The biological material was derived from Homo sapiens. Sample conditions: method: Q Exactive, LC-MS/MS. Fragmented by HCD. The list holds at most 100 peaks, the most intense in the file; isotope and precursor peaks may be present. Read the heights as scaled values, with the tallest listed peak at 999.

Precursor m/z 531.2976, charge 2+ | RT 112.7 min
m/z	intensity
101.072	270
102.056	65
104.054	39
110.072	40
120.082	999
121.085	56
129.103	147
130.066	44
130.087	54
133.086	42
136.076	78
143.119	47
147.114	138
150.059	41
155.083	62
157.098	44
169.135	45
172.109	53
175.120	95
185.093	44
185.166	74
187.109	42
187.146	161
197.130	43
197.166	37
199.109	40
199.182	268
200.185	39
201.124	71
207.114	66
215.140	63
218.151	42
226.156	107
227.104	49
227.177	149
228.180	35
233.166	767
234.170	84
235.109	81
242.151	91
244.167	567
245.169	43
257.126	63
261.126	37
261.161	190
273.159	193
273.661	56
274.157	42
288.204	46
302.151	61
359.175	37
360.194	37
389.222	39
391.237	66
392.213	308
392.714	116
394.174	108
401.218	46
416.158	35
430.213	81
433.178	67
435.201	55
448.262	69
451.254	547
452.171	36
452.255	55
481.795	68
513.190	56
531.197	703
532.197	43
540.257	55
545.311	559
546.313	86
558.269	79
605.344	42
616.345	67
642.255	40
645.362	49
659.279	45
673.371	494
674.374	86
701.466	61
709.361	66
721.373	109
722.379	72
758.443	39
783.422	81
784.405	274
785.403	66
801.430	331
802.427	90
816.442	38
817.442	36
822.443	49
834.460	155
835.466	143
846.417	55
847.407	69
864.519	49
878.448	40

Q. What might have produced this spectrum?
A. FLQGAPGFPK, 99%

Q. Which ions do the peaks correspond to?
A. imm(Q) (101.07); imm(F) (120.08); imm(F) 13C (121.09); y1-H2O (129.10); y1-NH3 (130.09); y1 (147.11); internal-PG (155.08); y2-H2O (226.16); a2 (233.17); a2 13C (234.17); internal-LQ (242.15); y2 (244.17); y2 13C (245.17); internal-QGA (257.13); b2 (261.16); y5^2+ (273.16); y5^2+ 13C (273.66); internal-PGF (302.15); b3 (389.22); y3 (391.24); y8^2+ (401.22); y4 (448.26); y5 (545.31); y5 13C (546.31); y6 (616.35); y7 (673.37); y7 13C (674.37); y8-NH3 (784.41); y8-NH3 13C (785.40); y8 (801.43); y8 13C (802.43)

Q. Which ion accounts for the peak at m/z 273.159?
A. The ion at m/z 273.159 is y5^2+, corresponding to the last 5 residues (PGFPK), charge 2+.

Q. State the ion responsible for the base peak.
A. m/z 120.082 represents imm(F), namely the immonium ion of phenylalanine.

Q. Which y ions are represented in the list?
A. y1, y2, y3, y4, y5, y6, y7 and y8.